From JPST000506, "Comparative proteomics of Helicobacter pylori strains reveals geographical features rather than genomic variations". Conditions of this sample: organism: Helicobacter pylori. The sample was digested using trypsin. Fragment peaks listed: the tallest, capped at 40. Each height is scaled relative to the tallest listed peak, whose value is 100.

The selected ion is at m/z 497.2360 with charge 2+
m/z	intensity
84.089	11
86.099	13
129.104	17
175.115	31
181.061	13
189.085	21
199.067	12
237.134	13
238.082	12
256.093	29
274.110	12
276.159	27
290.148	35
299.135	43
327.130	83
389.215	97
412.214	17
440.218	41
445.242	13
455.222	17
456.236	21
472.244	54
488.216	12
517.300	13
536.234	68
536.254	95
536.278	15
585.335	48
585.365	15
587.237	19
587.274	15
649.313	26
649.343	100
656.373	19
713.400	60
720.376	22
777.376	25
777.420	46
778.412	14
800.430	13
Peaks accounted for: 649.343: y5 | 389.215: y3 | 536.254: y4 | 327.130: b4-H2O | 713.400: y7-CH4SO | 440.218: b5-H2O | 290.148: y2 | 256.093: b3-H2O | 720.376: y6 | 656.373: y6-CH4SO | 800.430: y8-CH4SO | 86.099: imm. L/I
Plausible peptides:
1. ESGALM(ox)VDR | 99%
Calculated monoisotopic mass: 992.4597 Da | Precursor error: -2.3 ppm | Share of listed intensity explained: 48% | Bond coverage: 5 of 8 | Source protein: Inorganic pyrophosphatase (ppa, P56153) | Organism: Helicobacter pylori | Order not shown by the fragments: E1-G3, D8-R9